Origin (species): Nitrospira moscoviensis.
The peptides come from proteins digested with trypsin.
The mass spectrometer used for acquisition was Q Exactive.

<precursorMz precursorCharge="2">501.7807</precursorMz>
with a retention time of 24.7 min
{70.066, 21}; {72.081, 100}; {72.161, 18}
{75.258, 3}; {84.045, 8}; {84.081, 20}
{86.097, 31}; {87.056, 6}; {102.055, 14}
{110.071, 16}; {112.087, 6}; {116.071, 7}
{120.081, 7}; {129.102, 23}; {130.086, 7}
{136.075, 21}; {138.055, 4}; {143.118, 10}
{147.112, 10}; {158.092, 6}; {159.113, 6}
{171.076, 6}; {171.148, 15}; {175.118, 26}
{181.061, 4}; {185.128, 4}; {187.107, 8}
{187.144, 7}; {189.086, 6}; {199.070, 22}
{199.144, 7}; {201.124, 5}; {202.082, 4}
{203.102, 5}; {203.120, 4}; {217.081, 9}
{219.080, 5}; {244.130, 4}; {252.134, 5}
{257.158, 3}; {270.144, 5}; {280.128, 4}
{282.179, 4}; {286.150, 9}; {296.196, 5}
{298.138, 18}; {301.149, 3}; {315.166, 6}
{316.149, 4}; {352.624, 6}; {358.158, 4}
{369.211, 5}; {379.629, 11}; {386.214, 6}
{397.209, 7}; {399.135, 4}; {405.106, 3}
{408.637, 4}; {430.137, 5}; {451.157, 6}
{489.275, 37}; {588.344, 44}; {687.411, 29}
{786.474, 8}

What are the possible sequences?
ESVVVTNVR (99%)

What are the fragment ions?
175.118	y1
489.275	y4
588.344	y5
687.411	y6
786.474	y7
217.081	b2
316.149	b3
158.092	y1-NH3
257.158	y2-NH3
199.070	b2-H2O
298.138	b3-H2O
397.209	b4-H2O
102.055	a1
189.086	a2
159.113	int(SV-CO)
171.148	int(VV-CO)
187.107	int(SV)
199.144	int(VV)
201.124	int(VT)
315.166	int(VTN)
72.081	Imm-V
84.045	Imm-E-H2O
87.056	Imm-N
112.087	Imm-R-NH3